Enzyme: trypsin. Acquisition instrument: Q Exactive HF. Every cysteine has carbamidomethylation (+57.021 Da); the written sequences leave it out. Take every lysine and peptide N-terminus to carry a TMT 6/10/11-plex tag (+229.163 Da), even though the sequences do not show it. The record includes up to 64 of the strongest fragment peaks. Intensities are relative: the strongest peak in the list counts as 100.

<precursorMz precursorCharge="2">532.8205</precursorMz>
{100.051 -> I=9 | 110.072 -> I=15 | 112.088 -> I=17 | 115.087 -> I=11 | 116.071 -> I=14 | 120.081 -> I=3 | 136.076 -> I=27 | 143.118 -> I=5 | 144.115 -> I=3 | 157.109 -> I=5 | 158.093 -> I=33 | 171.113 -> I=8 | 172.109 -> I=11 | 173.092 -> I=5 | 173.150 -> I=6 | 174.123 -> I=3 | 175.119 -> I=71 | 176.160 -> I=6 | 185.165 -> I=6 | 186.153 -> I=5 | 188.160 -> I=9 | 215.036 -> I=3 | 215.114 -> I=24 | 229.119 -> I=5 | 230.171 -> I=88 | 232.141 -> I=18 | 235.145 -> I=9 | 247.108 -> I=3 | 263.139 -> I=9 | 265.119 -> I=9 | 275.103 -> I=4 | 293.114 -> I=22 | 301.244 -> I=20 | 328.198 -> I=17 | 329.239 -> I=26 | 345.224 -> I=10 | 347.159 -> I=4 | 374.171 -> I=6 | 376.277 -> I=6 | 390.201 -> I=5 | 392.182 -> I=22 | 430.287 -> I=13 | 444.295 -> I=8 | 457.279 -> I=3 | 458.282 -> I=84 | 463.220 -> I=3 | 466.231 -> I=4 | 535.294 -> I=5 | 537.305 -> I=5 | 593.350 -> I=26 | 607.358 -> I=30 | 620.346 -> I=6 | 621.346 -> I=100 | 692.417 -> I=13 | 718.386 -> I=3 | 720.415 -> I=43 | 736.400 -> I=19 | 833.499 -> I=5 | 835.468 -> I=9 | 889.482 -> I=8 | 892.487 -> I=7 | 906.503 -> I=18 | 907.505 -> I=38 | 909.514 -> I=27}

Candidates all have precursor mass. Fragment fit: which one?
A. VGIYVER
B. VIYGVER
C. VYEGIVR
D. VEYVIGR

The answer is D, VEYVIGR. The counts of b and y ions that match are 3 for A, 3 for B, 5 for C and 11 for D.

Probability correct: 0.99
Explained peaks: {"b3+": 621.346, "intact tag": 230.171, "b2+": 458.282, "y1+": 175.119, "b4+": 720.415, "y1-NH3+": 158.093, "y5+": 607.358, "Imm-Y": 136.076, "a3+": 593.350, "b1+": 329.239, "y2-NH3+": 215.114, "int EY": 293.114, "int EYV": 392.182, "a1+": 301.244, "y6+": 736.400, "y2+": 232.141, "Imm-R-NH3": 112.088, "y3-NH3+": 328.198, "a4+": 692.417, "a2+": 430.287, "y3+": 345.224, "int YV-CO": 235.145, "int YV": 263.139, "int EY-CO": 265.119, "int IG": 171.113, "y4+": 444.295, "int EYV-H2O": 374.171, "b5+": 833.499, "y1-H2O+": 157.109, "int IG-CO": 143.118, "int EY-H2O": 275.103, "y6-H2O+": 718.386}